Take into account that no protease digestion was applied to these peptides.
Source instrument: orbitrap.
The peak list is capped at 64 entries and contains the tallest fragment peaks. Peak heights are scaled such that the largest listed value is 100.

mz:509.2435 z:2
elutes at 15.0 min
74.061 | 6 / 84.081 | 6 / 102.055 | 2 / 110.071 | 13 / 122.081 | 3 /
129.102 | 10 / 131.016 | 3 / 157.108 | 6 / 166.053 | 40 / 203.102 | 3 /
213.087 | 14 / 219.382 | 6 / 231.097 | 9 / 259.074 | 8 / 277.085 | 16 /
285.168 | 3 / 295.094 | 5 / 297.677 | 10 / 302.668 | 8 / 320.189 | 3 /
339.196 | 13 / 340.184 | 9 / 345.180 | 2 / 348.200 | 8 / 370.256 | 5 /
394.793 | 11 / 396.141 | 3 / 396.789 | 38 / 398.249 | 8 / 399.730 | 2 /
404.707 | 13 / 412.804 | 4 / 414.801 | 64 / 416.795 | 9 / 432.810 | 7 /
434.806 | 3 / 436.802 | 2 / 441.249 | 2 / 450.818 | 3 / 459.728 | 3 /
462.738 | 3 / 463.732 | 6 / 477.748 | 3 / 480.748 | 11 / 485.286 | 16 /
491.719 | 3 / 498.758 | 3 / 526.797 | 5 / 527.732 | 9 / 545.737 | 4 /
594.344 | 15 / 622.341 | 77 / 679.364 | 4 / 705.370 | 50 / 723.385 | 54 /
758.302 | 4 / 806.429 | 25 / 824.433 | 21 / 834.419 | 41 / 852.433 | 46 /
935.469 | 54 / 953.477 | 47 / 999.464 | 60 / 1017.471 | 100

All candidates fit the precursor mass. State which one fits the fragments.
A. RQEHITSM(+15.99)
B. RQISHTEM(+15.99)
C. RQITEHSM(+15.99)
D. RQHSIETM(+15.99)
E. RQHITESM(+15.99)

Option: B; peptide: RQISHTEM(+15.99).

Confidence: confident, 99%
Fragment ions:
ion	m/z
immonium T	74.061
immonium E	102.055
immonium H	110.071
y1	166.053
y2-CH4SO	231.097
y2-H2O	277.085
b2	285.168
y2	295.094
b5-H2O^2+	302.668
a3	370.256
y3	396.141
b3	398.249
b4	485.286
a5	594.344
b5	622.341
b6-H2O	705.370
b6	723.385
a7	824.433
b7-H2O	834.419
b7	852.433
precursor	1017.471